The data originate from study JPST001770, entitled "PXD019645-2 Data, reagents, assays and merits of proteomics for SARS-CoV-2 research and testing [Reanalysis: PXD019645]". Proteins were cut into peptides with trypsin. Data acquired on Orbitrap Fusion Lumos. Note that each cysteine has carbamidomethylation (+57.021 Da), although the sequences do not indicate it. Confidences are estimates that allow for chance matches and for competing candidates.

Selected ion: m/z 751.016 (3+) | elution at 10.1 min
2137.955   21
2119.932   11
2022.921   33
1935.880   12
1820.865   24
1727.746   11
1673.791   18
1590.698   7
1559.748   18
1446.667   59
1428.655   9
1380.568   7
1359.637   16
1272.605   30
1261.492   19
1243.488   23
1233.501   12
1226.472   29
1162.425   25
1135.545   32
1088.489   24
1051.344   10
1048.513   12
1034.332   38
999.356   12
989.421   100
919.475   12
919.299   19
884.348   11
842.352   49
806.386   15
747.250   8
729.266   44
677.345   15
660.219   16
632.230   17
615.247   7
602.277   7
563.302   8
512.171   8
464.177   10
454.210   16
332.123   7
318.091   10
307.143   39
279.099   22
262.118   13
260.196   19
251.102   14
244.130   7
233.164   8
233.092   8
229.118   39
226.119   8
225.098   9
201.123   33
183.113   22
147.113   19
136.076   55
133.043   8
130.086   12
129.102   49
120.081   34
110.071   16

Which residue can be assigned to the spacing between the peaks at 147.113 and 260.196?
Peak-to-peak difference 113.083; matches leucine or isoleucine (L/I), residue mass 113.084.

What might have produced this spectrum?
1. LDSDFNISSHSELENSSELK: high

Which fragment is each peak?
y13 1446.667
y1-H2O 129.102
b2 229.118
imm F 120.081
y18 2022.921
a2 201.123
y10 1135.545
y11 1272.605
y16 1820.865
y19 2137.955
y1 147.113
y2 260.196
y15 1673.791
y14 1559.748
imm H 110.071
y12 1359.637
y7 806.386
y6 677.345
y17 1935.880
y8 919.475
y9 1048.513
y1-NH3 130.086
y19-H2O 2119.932
int DSD 318.091
int SDFN 464.177
y5 563.302
Probable co-eluting peptide: YDEDHSGDDKVFLDCFCK/3 at m/z 750.64, with b2 279.099, y2 307.143, y3 454.210, y5 729.266, y6 842.352, b8 919.299, y7 989.421, b9 1034.332, y8 1088.489, b10 1162.425, b11 1261.492, y13 1590.698, y14 1727.746